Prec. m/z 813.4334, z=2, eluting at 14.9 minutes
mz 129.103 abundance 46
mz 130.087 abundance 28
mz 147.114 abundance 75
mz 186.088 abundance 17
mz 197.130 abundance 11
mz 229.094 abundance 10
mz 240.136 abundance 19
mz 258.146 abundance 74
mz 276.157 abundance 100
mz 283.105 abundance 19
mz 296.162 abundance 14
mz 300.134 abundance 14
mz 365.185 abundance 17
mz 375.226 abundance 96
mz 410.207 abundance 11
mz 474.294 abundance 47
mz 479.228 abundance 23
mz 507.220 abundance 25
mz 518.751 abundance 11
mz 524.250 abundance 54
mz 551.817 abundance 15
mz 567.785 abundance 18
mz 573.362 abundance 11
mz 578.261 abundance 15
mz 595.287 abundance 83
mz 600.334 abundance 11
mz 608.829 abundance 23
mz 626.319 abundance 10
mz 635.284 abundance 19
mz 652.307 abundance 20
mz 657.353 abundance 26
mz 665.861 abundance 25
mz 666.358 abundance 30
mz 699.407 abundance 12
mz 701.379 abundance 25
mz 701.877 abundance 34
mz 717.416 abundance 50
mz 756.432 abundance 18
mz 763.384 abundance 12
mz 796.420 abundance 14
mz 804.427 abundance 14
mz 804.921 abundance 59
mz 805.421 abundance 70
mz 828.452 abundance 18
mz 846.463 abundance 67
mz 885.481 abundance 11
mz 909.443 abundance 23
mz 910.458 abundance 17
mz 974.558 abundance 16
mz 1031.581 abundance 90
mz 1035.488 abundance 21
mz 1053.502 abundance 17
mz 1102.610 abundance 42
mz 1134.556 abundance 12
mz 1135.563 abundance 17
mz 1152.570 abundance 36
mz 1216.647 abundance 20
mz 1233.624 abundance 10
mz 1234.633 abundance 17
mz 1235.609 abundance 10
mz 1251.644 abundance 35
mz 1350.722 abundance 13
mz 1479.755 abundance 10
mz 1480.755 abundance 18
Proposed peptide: [Gln->pyro-Glu]-QIANNAGKEGSVVVEK 99%
Modified residues: cyclisation to pyroglutamate on the N-terminus; Formula: C69H116N20O25; Cleavages seen: 13 of 15; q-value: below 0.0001; Protein: Chaperonin GroEL (groEL, A0A8S0XW11); Protein's organism: Acididesulfobacillus acetoxydans; Precursor neutral mass: 1624.852 Da; Order not fixed by the main ion series: Q1-I2, G10-S11
Assigned peaks:
* 147.114 = y1 +K
* 276.157 = y2 +E
* 375.226 = y3 +V
* 474.294 = y4 +V
* 573.362 = y5 +V
* 717.416 = y7 +GS
* 846.463 = y8 +E
* 974.558 = y9 +K
* 1031.581 = y10 +G
* 1102.610 = y11 +A
* 551.817 = y11(2+)
* 1216.647 = y12 +N
* 608.829 = y12(2+)
* 665.861 = y13(2+) +N
* 701.379 = y14(2+) +A
* 296.162 = b3 +[Gln->pyro-Glu]-QIA
* 410.207 = b4 +N
* 524.250 = b5 +N
* 595.287 = b6 +A
* 652.307 = b7 +G
* 909.443 = b9 +KE
* 1053.502 = b11 +GS
* 1152.570 = b12 +V
* 1251.644 = b13 +V
* 626.319 = b13(2+)
* 1350.722 = b14 +V
* 1479.755 = b15 +E
* 129.103 = y1-18
* 130.087 = y1-17
* 258.146 = y2-18
* 699.407 = y7-18
* 828.452 = y8-18
* 507.220 = b5-17
* 578.261 = b6-17
* 635.284 = b7-17
* 763.384 = b8-17
* 1035.488 = b11-18
* 1134.556 = b12-18
* 567.785 = b12-18(2+)
* 1233.624 = b13-18
* 197.130 = a2
* 804.427 = p-18(2+)
* 804.921 = p-17(2+)
* 186.088 = int AN
* 229.094 = int NN
* 300.134 = int ANN
* 666.358 = y13(2+)+i
* 701.877 = y14(2+)+i
* 805.421 = p-17(2+)+i
* 1480.755 = b15+i

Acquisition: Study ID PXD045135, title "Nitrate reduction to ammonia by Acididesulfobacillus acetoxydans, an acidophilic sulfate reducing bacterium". In terms of species, the sample is from Acididesulfobacillus acetoxydans. Acididesulfobacillus acetoxydans, an acidophilic sulfate reducer, was grown with nitrate or sulfate as electron acceptor to find enzymes of dissimilatory nitrate reduction to ammonium. Comparative proteomics of four biological replicates per condition was performed. Recorded for this sample: strain: DSM 29876; material: cells; medium: anoxic basal medium with glycerol and yeast extract; time: mid-exponential phase; treatment: sulfate as electron acceptor (20 mM sulfate). Enzyme: trypsin. Data were collected with HCD fragmentation on Orbitrap Exploris 480.